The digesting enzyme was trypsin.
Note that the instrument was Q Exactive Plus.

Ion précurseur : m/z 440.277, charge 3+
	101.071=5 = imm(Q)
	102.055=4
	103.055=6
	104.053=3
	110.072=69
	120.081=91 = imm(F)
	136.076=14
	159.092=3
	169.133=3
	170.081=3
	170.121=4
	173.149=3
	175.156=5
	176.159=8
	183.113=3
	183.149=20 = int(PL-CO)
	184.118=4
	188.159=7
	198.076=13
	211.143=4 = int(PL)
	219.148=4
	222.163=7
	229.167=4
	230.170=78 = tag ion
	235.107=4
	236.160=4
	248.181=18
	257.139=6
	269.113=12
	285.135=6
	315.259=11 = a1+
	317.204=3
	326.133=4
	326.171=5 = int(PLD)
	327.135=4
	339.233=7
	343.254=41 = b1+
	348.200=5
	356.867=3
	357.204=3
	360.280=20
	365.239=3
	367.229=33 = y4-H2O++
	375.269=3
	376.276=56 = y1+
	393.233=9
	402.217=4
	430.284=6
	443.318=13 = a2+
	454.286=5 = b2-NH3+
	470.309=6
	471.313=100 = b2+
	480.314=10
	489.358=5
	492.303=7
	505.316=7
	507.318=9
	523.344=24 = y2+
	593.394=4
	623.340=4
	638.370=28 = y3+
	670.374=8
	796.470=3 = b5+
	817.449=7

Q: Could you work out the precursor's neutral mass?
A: 1317.809 Da = 3 × (m/z − 1.00728).

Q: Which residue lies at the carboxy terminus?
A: Lysine, written K.

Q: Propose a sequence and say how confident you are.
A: (+229.16)-LQPLDFK(+229.16), 98%